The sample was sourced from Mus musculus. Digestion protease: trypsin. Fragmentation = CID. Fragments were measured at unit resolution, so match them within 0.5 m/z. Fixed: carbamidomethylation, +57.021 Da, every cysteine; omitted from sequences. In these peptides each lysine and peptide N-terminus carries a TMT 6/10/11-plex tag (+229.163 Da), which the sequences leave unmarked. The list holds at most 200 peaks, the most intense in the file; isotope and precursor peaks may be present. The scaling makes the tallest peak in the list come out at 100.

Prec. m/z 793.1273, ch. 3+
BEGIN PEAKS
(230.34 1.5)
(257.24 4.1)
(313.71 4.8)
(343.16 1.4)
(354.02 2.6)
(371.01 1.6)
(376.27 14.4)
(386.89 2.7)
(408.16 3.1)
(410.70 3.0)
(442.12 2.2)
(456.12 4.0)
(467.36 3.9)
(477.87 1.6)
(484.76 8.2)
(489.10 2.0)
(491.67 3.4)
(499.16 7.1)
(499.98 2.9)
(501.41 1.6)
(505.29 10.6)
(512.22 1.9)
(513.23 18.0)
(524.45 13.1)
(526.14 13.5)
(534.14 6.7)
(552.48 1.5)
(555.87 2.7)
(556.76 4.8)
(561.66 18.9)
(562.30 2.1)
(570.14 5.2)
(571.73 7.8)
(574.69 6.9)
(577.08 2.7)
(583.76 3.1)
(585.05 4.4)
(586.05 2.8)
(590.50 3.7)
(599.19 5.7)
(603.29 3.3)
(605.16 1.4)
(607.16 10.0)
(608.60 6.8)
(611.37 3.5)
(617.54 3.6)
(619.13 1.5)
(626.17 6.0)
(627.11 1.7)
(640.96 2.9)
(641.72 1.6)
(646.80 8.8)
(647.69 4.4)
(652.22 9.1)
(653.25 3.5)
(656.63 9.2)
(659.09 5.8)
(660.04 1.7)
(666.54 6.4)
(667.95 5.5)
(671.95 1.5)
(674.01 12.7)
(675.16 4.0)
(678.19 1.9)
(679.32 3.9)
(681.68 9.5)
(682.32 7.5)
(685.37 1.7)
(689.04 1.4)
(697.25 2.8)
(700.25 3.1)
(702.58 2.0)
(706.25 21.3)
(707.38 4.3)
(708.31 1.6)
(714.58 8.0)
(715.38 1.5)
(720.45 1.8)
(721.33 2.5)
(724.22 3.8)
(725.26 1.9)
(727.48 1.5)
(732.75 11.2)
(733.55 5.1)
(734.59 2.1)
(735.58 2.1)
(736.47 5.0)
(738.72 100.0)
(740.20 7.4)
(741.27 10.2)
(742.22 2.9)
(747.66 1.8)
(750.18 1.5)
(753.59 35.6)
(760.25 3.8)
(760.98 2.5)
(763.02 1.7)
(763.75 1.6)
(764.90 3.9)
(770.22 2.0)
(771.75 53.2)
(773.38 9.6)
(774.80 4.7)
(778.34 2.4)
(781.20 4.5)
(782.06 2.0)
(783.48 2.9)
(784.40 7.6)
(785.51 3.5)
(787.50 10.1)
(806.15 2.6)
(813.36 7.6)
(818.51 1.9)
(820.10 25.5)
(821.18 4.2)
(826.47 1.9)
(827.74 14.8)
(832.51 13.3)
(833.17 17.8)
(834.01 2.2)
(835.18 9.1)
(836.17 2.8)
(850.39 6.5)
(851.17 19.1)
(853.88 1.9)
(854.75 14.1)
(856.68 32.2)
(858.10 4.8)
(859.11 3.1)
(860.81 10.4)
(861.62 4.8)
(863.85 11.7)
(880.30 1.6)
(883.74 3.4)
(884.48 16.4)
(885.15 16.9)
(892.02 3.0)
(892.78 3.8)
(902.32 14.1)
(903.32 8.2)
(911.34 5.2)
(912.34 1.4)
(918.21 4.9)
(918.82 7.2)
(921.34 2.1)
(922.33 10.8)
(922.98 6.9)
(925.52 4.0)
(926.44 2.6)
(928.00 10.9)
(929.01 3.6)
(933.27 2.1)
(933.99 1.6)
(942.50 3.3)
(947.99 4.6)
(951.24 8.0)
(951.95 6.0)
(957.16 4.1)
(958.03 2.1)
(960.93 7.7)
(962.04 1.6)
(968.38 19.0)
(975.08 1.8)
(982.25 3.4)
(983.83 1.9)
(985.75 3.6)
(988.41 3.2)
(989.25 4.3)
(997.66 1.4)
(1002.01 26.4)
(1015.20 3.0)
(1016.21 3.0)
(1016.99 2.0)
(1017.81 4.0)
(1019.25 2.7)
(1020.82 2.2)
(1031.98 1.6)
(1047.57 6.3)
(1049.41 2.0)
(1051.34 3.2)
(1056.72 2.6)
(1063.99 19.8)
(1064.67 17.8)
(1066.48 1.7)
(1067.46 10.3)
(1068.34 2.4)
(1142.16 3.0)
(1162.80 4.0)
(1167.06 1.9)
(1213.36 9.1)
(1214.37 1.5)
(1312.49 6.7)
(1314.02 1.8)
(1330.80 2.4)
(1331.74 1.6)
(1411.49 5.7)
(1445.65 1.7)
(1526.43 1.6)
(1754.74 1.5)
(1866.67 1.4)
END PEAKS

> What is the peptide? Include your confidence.
VLQHILNPAFLYSFEK
Estimated confidence: 0.99

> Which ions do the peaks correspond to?
mz,ion
376.27,y1
442.12,b2
505.29,y2
524.45,b7++
570.14,b3
652.22,y3
653.25,y3 isotope
681.68,b10++
721.33,y4-H2O
738.72,b11++
820.10,b12++
854.75,b13-H2O++ or b13-NH3++
863.85,b13++
884.48,y5-H2O
902.32,y5
903.32,y5 isotope
928.00,b14-H2O++
968.38,y14++
1002.01,b15++
1047.57,b7

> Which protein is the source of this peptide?
Transformation/transcription domain-associated protein (Trrap, Q80YV3), residues 472 to 487.

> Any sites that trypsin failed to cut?
No missed cleavages.

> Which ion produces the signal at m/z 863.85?
The ion b13++ accounts for m/z 863.85: the first 13 residues (VLQHILNPAFLYS), charge 2+.